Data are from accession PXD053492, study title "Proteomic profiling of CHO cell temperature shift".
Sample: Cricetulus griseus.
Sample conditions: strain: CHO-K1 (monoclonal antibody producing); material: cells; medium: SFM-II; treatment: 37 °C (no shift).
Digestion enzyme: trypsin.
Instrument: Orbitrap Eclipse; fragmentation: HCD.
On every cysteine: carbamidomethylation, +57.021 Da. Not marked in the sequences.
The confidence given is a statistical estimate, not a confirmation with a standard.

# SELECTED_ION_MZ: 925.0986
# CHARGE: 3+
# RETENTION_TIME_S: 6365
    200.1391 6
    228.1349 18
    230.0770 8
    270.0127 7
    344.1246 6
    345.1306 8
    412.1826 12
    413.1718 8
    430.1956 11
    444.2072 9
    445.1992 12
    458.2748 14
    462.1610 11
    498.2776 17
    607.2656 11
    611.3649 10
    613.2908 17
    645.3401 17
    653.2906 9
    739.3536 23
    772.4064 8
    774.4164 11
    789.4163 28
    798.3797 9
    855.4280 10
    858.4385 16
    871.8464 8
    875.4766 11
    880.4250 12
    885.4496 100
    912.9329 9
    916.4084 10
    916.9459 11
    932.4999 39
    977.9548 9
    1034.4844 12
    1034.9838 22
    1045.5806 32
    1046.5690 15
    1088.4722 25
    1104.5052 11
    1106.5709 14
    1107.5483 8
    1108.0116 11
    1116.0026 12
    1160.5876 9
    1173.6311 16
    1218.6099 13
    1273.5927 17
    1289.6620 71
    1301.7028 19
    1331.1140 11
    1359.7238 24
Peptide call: LNDSLYNEDCTFQQLGTYIHSVR
Confidence: firm
Mods: only the fixed ones
Calculated mass: 2772.2813 Da
Mass error: -2.7 ppm
Matched intensity: 36%
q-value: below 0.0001
Neutral mass: 2772.274 Da
Residues whose order the peaks leave open: L1-N2, D3-S4, N7-E8, C10-F12, H20-R23
What each peak is: {"200.1391": "a2", "228.1349": "b2", "412.1826": "b4-18", "413.1718": "b4-17", "430.1956": "b4", "498.2776": "y4", "611.3649": "y5", "774.4164": "y6", "855.4280": "y14^2", "858.4385": "y7-17", "875.4766": "y7", "912.9329": "y15^2", "932.4999": "y8", "1034.4844": "y17^2", "1034.9838": "y17^2 isotope", "1045.5806": "y9", "1116.0026": "y18^2", "1173.6311": "y10", "1273.5927": "y21^2", "1301.7028": "y11"}